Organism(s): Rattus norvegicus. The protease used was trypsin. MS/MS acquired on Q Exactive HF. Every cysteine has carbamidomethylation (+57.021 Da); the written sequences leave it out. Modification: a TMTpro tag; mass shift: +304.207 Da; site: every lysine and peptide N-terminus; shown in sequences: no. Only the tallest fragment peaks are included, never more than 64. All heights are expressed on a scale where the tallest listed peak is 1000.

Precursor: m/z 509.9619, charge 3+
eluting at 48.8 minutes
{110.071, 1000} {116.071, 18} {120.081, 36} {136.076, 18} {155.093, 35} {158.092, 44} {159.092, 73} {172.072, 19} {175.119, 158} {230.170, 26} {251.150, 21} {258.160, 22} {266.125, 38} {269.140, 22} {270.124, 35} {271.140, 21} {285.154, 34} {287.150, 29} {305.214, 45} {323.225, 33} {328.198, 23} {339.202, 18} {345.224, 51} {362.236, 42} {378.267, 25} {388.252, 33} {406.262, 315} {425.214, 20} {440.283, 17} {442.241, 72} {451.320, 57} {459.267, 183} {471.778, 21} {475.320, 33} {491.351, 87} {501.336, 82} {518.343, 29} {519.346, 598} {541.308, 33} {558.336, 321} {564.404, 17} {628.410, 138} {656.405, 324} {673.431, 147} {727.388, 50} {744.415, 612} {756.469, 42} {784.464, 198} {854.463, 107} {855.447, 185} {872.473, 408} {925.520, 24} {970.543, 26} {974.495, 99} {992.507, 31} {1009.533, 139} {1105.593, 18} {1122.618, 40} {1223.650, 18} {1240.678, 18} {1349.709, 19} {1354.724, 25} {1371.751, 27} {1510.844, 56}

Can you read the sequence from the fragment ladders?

Precursor record: m/z 509.9619 | charge 3+ | neutral mass 1526.864 Da.

y ladder from the C-terminus, baseline water + proton = 19.018:
y1 175.119: +156.101 = R
y3 345.224: +170.105 = possibly A + V, or G + L/I (order not shown)
y4 459.267: +114.043 = N
y5 558.336: +99.069 = V
y6 744.415: +186.079 = W
y7 872.473: +128.058 = Q
y8 1009.533: +137.060 = H
y9 1122.618: +113.085 = L/I
Whole peptide (MH+) minus the last y ion: 405.25 = T with the terminal +304.21

The b ladder begins at 1.007 (a proton) and is read from the N-terminus:
b1 406.262: +405.255 = T with the terminal +304.21
b2 519.346: +113.084 = L/I
b3 656.405: +137.059 = H
b4 784.464: +128.059 = Q
b5 970.543: +186.079 = W
b(n) 1240.678: +270.135 = possibly N + R (order not shown)
Remaining mass between the last b ion and MH+ - H2O: 269.18 = possibly L/I + R (order not shown)

Given the precursor mass, the b ion at 1240.678 and the y ion at 345.224 break bonds that are 57.02 apart: G
Given the precursor mass, the b ion at 1240.678 and the y ion at 175.119 break bonds that are 113.08 apart: L/I

The matching sequence is TLHQWVNGIR, which has a calculated mass of 1526.864 Da. The steps do not tell L from I, so the letters chosen there are not shown by the ladders.

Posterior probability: 0.99
Ions assigned: 110.07 Imm-H, 744.42 y(6), 519.35 b(2), 872.47 y(7), 656.41 b(3), 558.34 y(5), 406.26 b(1), 784.46 b(4), 855.45 y(7)-NH3, 459.27 y(4), 175.12 y(1), 1009.53 y(8), 628.41 a(3), 491.35 a(2), 501.34 b(2)-H2O, 159.09 Imm-W, 442.24 y(4)-NH3, 345.22 y(3), 727.39 y(6)-NH3, 305.21 whole tag, 158.09 y(1)-NH3, 756.47 a(4), 1122.62 y(9), 266.13 int. HQ, 285.15 int. NGI, 541.31 y(5)-NH3, 992.51 y(8)-NH3, 970.54 b(5), 378.27 a(1), 328.20 y(3)-NH3, 271.14 int. VNG, 251.15 int. LH, 172.07 int. NG, 1240.68 b(8), 1223.65 b(8)-NH3, 1105.59 y(9)-NH3